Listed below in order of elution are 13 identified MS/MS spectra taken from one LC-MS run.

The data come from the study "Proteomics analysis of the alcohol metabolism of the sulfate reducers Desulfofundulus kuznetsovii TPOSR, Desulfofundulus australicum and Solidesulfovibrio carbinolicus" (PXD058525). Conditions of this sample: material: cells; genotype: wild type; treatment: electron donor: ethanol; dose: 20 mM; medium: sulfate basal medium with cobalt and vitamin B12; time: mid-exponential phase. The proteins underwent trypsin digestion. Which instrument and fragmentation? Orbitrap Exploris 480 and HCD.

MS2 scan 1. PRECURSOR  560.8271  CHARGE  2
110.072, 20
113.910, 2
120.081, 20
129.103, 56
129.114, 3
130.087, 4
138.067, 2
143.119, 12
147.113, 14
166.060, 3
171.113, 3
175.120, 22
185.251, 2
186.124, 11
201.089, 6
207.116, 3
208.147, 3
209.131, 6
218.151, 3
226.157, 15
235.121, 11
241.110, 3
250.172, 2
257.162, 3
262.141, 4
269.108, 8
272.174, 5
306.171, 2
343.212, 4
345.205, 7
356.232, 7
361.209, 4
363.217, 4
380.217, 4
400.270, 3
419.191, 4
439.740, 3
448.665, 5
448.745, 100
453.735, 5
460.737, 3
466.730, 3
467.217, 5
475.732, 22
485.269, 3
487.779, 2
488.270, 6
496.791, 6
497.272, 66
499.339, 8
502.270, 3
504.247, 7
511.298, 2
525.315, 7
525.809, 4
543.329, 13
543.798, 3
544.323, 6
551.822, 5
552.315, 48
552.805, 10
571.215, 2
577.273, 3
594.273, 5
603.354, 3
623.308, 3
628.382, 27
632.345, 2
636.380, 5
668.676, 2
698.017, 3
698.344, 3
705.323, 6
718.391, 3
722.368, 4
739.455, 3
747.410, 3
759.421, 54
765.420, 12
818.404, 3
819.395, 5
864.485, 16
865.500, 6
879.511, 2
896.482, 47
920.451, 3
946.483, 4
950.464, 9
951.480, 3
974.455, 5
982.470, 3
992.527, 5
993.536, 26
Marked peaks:
y1	147.113
y2	262.141
y3	361.209
y5	636.380
y6	765.420
y7	864.485
y8²⁺	496.791
b3	257.162
b4	356.232
b5	485.269
b6	632.345
y1-H2O	129.103
y1-NH3	130.087
y6-H2O	747.410
y8-H2O²⁺	487.779
parent-H2O²⁺	551.822
parent-NH3²⁺	552.315
imm. F	120.081
Interpretation: AGKVEFKVDK
P(correct): 99%
Competing matches: none found
Bond coverage: 8 of 9

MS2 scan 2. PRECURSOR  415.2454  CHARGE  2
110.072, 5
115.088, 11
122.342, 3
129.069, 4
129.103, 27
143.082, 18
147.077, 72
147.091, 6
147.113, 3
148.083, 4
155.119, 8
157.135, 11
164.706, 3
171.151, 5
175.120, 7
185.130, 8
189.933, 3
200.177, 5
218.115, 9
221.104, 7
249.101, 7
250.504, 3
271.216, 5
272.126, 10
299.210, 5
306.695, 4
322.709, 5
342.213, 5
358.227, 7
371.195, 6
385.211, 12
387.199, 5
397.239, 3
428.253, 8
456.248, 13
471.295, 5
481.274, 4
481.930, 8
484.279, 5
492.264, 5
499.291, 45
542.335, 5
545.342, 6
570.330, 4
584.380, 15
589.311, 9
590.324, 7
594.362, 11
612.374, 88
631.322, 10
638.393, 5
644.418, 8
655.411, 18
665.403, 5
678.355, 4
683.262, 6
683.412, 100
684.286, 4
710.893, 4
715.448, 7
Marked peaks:
y2	147.077
y3	218.115
b3	299.210
b4	428.253
b5	499.291
b6	612.374
b6²⁺	306.695
b7	683.412
b7²⁺	342.213
b6-H2O	594.362
b7-H2O	665.403
a2	200.177
a3	271.216
a5	471.295
a6	584.380
int(AA-CO)	115.088
int(AA)	143.082
int(AL-CO)	157.135
int(AL)	185.130
int(AEA)	272.126
int(VAEA)	371.195
int(AEAL)	385.211
y2 13C	148.083
Interpretation: KVAEALAAG
P(correct): 99%
Competing matches: none found
Bond coverage: 5 of 8

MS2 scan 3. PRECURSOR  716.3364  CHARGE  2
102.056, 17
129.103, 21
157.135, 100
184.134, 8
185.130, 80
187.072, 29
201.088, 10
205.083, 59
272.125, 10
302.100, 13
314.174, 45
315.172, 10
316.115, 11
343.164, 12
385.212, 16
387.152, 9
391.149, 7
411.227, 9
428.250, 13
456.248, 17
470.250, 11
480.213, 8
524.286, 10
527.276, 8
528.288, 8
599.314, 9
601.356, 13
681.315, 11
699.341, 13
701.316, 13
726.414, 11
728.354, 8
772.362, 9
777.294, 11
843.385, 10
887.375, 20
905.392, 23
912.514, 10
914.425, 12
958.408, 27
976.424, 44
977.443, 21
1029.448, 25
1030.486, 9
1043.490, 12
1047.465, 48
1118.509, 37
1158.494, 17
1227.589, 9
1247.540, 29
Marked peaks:
y2	205.083
y4	391.149
y8	777.294
y9	905.392
y10	976.424
y11	1047.465
y12	1118.509
y13	1247.540
b2	185.130
b3	314.174
b4	385.212
b5	456.248
b8	726.414
b13	1227.589
y2-H2O	187.072
y3-H2O	316.115
y9-H2O	887.375
y10-H2O	958.408
y11-H2O	1029.448
a2	157.135
a5	428.250
int(EA)	201.088
int(EAA)	272.125
int(GED)	302.100
int(EAAA)	343.164
int(AGEE)	387.152
imm. E	102.056
Interpretation: ALEAAAKAGEEGEDA
P(correct): 99%
Competing matches: none found
Bond coverage: 9 of 14

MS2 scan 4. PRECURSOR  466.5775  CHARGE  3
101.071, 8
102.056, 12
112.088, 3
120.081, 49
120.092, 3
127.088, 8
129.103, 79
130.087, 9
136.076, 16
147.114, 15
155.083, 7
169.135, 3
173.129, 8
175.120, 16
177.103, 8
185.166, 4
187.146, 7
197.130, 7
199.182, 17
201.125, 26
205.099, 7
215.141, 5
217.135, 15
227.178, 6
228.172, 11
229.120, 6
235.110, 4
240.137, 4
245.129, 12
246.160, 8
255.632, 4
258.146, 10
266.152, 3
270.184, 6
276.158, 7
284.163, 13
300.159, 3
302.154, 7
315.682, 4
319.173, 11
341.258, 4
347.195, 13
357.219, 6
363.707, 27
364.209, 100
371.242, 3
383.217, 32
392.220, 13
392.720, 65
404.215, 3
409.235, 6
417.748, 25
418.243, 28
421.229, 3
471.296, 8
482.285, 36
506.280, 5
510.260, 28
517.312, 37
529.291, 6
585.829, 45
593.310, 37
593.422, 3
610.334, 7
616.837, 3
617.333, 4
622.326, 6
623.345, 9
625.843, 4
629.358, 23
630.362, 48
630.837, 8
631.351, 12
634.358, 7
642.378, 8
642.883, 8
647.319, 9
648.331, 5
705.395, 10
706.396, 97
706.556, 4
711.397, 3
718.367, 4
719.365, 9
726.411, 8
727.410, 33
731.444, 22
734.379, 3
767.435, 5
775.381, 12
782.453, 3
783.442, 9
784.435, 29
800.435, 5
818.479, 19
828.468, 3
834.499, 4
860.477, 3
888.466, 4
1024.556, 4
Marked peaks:
y1	147.114
y2	276.158
y3	347.195
y4	510.260
y4²⁺	255.632
y5	623.345
y10²⁺	625.843
b5	647.319
b6	775.381
b7	888.466
y1-H2O	129.103
y1-NH3	130.087
y2-H2O	258.146
y6-NH3	734.379
y10-H2O²⁺	616.837
y10-NH3²⁺	617.333
imm. Q	101.071
imm. E	102.056
imm. R-NH3	112.088
imm. Y	136.076
Interpretation: M(ox)TRLEQIYAEK
P(correct): 90%
Competing matches: none found
Bond coverage: 7 of 10
Probable second peptide in the scan: FGPFVHAR, 2+, precursor 465.75. Ions: y1 175.120, b2 205.099, y2 246.160, y3 383.217, y4 482.285, y5 629.358, y6 726.411

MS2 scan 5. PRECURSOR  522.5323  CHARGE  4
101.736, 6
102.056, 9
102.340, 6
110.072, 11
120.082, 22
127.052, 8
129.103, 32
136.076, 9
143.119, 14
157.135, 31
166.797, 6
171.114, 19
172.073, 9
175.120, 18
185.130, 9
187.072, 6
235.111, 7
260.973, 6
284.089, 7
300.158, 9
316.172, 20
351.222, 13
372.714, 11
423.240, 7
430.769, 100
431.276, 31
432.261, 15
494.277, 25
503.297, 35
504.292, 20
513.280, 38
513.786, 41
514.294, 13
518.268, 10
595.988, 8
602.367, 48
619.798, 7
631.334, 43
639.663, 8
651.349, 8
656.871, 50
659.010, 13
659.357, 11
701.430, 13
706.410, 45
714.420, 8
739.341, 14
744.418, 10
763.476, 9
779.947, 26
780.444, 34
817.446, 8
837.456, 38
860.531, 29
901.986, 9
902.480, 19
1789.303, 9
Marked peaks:
y1	175.120
y3	432.261
y4	503.297
y5	602.367
y6	701.430
y6²⁺	351.222
y12²⁺	656.871
y13²⁺	706.410
y14²⁺	779.947
y15²⁺	837.456
y16²⁺	901.986
y17³⁺	639.663
b2	171.114
a2	143.119
parent-NH3⁴⁺	518.268
int(AEV)	300.158
imm. E	102.056
imm. F	120.082
y14²⁺ 13C	780.444
y16²⁺ 13C	902.480
Interpretation: LGNEDFVSRAPAEVVAKER
P(correct): 99%
Competing matches: none found
Bond coverage: 11 of 18

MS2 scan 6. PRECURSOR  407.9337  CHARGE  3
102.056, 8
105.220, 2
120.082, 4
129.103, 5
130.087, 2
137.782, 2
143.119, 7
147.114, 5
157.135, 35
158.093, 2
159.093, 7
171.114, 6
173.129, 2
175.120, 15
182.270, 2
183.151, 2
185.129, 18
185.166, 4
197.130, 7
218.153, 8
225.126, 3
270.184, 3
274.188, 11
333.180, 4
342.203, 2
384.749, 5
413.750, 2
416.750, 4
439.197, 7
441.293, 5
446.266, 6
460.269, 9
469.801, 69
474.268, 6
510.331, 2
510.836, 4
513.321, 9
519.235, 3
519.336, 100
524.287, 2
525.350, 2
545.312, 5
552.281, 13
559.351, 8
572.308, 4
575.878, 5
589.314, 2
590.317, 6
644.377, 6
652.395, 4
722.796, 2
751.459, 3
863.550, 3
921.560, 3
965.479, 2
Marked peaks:
y1	175.120
y5	513.321
y7²⁺	384.749
y8²⁺	441.293
y9²⁺	469.801
y10²⁺	519.336
y11²⁺	575.878
b2	185.129
y1-NH3	158.093
y6-NH3	652.395
y7-NH3	751.459
a2	157.135
int(GL-CO)	143.119
int(GL)	171.114
int(LVG)	270.184
Interpretation: ALVGLVRPLGAR
P(correct): 99%
Competing matches: none found
Bond coverage: 7 of 11
Probable second peptide in the scan: THEALILLDAK, 3+, precursor 408.58. Ions: y1 147.114, y2 218.153, y3 333.180, b4 439.197, y4 446.266, b5 552.281, y5 559.351

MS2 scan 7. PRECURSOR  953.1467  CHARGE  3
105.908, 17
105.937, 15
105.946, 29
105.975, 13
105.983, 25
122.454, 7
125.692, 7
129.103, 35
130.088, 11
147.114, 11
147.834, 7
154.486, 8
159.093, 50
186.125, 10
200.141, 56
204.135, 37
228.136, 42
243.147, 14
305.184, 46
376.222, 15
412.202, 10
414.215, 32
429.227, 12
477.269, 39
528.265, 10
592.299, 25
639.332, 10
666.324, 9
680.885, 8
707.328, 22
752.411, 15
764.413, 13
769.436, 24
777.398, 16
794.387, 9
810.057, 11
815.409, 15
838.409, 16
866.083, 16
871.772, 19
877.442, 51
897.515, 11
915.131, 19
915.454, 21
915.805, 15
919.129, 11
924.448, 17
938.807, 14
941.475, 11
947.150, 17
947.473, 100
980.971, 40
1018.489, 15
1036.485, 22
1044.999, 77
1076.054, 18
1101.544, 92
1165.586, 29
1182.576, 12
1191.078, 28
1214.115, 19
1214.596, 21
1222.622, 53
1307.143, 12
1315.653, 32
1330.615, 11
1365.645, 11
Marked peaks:
y1	147.114
y2	204.135
y3	305.184
y4	376.222
y5	477.269
y6	592.299
y7	707.328
y10	1018.489
y13	1330.615
y15²⁺	794.387
y19²⁺	980.971
y20²⁺	1044.999
y21²⁺	1101.544
y22²⁺	1165.586
y23²⁺	1222.622
y23³⁺	815.409
y24²⁺	1315.653
y24³⁺	877.442
y25³⁺	915.131
b2	228.136
b3	414.215
b4	528.265
b6	769.436
b13²⁺	764.413
b19²⁺	1076.054
b21²⁺	1191.078
y1-H2O	129.103
y1-NH3	130.088
y2-H2O	186.125
y20-NH3²⁺	1036.485
y23-NH3²⁺	1214.115
y24-NH3²⁺	1307.143
b5-NH3	639.332
b6-NH3	752.411
b21-NH3²⁺	1182.576
a2	200.141
parent-H2O³⁺	947.150
parent-NH3³⁺	947.473
int(NK)	243.147
int(WNK)	429.227
imm. W	159.093
Interpretation: NLWNKLQNTASTRPNTPVDDDTATGK
P(correct): 99%
Competing matches: none found
Bond coverage: 17 of 25

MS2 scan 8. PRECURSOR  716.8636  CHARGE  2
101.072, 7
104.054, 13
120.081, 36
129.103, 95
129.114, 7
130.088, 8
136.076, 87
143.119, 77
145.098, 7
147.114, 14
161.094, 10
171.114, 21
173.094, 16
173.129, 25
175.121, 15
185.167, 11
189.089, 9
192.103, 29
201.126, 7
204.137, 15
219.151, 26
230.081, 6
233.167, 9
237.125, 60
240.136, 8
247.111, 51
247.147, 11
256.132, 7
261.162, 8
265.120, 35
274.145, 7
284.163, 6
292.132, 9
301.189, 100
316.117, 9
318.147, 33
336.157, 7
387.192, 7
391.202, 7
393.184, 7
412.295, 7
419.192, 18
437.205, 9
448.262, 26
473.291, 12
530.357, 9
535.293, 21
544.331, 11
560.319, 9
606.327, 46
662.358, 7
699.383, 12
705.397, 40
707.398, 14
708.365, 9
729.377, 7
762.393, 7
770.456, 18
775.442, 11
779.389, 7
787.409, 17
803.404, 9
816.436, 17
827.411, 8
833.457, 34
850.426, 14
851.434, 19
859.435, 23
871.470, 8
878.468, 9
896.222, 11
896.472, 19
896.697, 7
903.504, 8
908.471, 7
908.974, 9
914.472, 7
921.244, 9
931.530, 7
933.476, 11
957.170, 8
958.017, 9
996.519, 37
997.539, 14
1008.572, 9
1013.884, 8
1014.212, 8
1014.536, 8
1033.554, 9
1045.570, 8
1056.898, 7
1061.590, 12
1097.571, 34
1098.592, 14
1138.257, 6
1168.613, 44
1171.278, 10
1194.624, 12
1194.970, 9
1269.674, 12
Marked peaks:
y1	147.114
y2	204.137
y3	301.189
y4	448.262
y5	535.293
y6	606.327
y7	705.397
y8	833.457
y9	996.519
y10	1097.571
y11	1168.613
y12	1269.674
b2	265.120
b3	336.157
b4	437.205
b7	827.411
y1-H2O	129.103
y1-NH3	130.088
y3-NH3	284.163
y8-NH3	816.436
b2-H2O	247.111
b3-H2O	318.147
b4-H2O	419.192
a2	237.125
int(VA-CO)	143.119
int(TA-CO)	145.098
int(VA)	171.114
int(TA)	173.094
int(YQ)	292.132
int(YQV)	391.202
imm. Q	101.072
imm. F	120.081
imm. Y	136.076
Interpretation: YTATYQVASFPGK
P(correct): 99%
Competing matches: none found
Bond coverage: 12 of 12

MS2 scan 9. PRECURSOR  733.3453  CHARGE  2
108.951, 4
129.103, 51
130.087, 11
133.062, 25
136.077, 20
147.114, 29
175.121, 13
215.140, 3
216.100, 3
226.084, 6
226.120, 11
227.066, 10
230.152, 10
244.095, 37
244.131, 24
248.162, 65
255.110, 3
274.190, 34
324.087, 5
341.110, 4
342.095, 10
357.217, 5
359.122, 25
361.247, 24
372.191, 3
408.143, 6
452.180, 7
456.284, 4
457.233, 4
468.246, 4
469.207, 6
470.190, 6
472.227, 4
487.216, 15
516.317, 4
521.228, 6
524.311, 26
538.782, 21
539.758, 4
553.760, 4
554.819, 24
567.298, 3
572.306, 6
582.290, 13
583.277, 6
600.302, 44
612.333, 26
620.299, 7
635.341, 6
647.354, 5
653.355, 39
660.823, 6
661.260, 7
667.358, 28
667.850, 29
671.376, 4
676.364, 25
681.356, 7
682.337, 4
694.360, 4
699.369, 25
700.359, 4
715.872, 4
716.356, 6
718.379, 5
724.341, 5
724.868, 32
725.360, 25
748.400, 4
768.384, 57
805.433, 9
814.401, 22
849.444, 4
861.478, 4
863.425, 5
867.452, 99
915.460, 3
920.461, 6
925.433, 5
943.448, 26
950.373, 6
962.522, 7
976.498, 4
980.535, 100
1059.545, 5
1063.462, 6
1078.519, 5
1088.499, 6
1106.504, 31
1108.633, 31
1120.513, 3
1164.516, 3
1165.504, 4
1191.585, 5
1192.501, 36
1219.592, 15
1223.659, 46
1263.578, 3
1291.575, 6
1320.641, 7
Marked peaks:
y1	175.121
y2	274.190
y4	516.317
y5	647.354
y7	805.433
y8	920.461
y9²⁺	538.782
y10	1191.585
b5	661.260
b8	950.373
b9	1063.462
b10	1192.501
b11	1291.575
y9-NH3	1059.545
a11	1263.578
parent-H2O²⁺	724.341
imm. Y	136.077
Interpretation: (pyro)-QYDRDSAMLEVR
P(correct): 90%
Competing matches: none found
Bond coverage: 9 of 11
Probable second peptide in the scan: DQDKLVDEYLTK, 2+, precursor 733.88. Ions: y1 147.114, b2 244.095, y2 248.162, b3 359.122, y3 361.247, b4 487.216, y4 524.311, b5 600.302, y5 653.355, b6 699.369, y6 768.384, b7 814.401, y7 867.452, b8 943.448, y8 980.535, b9 1106.504, y9 1108.633, b10 1219.592, y10 1223.659, b11 1320.641

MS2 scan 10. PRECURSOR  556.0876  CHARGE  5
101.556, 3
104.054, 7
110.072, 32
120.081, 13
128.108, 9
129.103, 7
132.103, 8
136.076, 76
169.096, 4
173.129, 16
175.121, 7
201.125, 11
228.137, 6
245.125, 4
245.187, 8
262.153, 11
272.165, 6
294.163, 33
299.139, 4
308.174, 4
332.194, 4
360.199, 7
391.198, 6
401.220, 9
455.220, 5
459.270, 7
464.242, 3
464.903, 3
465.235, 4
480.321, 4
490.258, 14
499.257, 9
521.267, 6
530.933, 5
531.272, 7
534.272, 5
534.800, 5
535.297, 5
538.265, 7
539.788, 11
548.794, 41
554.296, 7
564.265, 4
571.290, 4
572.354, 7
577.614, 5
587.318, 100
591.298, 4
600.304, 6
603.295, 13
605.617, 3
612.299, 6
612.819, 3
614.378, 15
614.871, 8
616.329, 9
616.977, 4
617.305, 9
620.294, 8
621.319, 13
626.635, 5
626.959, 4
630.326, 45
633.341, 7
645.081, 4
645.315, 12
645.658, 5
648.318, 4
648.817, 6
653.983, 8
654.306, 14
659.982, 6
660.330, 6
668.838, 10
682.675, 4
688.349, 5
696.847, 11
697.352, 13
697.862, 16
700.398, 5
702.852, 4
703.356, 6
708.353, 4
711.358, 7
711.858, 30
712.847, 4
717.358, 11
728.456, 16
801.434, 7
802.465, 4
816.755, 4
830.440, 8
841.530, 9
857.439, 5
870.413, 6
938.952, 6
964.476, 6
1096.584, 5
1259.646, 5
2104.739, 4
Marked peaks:
y1	175.121
y2	262.153
y3	391.198
y4	490.258
y5	587.318
y5²⁺	294.163
y6	700.398
y7	801.434
y7²⁺	401.220
y11²⁺	600.304
y12²⁺	668.838
y15²⁺	857.439
b2	201.125
b9	964.476
y2-NH3	245.125
y11-H2O²⁺	591.298
y12-NH3²⁺	660.330
b13-H2O²⁺	711.858
a2	173.129
int(GIH)	308.174
imm. M	104.054
imm. H	110.072
imm. F	120.081
Interpretation: VTEGIHPETVFMVHGFGHTLPVESR
P(correct): 99%
Competing matches: none found
Bond coverage: 12 of 24

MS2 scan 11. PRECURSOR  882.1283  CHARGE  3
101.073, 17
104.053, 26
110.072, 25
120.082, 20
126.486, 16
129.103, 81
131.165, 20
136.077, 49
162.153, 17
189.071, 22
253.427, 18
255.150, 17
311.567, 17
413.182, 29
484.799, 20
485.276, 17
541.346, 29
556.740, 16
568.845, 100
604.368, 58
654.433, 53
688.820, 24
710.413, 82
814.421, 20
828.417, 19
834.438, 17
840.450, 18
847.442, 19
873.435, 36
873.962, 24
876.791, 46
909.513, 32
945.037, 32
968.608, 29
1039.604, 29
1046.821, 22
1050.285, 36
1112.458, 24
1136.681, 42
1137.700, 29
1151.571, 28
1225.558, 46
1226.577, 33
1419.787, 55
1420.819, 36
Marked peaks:
y5	541.346
y6	654.433
y9	968.608
y9²⁺	484.799
y11	1136.681
y11²⁺	568.845
y12²⁺	604.368
y14	1419.787
y14²⁺	710.413
b10	1112.458
b10²⁺	556.740
b11	1225.558
y2-NH3	255.150
int(GM)	189.071
imm. Q	101.073
imm. M	104.053
imm. H	110.072
imm. F	120.082
imm. Y	136.077
Interpretation: YGGYQGMAHFLPDAPAGEKLAVVPR
P(correct): 90%
Competing matches: none found
Bond coverage: 7 of 24

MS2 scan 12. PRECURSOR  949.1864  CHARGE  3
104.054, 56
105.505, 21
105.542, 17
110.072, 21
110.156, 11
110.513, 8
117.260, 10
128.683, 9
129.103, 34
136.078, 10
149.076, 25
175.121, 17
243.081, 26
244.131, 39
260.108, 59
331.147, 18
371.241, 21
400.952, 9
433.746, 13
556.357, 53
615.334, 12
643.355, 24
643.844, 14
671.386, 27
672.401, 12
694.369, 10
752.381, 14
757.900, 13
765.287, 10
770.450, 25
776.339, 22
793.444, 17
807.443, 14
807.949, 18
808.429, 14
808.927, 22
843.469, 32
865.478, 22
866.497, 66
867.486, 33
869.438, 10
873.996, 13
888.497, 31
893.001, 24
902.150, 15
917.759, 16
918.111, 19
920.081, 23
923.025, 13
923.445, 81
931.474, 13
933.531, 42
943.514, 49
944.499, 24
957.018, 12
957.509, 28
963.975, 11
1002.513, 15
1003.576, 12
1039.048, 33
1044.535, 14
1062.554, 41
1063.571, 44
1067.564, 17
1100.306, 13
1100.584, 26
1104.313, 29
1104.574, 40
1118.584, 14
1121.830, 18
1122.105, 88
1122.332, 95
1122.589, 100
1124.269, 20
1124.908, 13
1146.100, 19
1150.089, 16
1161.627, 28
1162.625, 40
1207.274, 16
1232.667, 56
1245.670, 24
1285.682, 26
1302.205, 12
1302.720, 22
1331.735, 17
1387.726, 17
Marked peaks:
y1	175.121
y3	371.241
y5	556.357
y6	671.386
y7	770.450
y8	933.531
y9	1062.554
y10	1161.627
y11	1232.667
y12	1331.735
b3	244.131
b8	888.497
b10	1100.584
b12	1285.682
b12²⁺	643.355
b14²⁺	757.900
b15²⁺	807.443
b18²⁺	957.018
y9-H2O	1044.535
parent-NH3³⁺	943.514
imm. Y	136.078
b15²⁺ 13C	807.949
y10 13C	1162.625
Interpretation: SGVLDFLRPDGKTQVAVEYVDGKPVR
P(correct): 99%
Competing matches: none found
Bond coverage: 14 of 25

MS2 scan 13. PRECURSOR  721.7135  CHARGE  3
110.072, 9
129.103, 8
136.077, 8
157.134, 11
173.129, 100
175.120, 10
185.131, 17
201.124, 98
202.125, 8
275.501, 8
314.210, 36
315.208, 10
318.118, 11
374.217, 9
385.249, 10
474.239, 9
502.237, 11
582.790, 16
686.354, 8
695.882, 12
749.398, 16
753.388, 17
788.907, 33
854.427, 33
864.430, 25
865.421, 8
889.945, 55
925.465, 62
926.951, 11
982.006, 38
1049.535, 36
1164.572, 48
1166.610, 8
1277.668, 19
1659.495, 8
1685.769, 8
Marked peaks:
y1	175.120
y3	374.217
y6	749.398
y7	864.430
y9	1049.535
y10	1164.572
y10²⁺	582.790
y13²⁺	753.388
y14²⁺	788.907
y15²⁺	854.427
y16²⁺	889.945
y17²⁺	925.465
y18²⁺	982.006
b2	201.124
b3	314.210
b4	385.249
a2	173.129
int(LA-CO)	157.134
int(LA)	185.131
Interpretation: SLLAAMADLLDGKDDFIQAR
P(correct): 99%
Competing matches: none found
Bond coverage: 12 of 19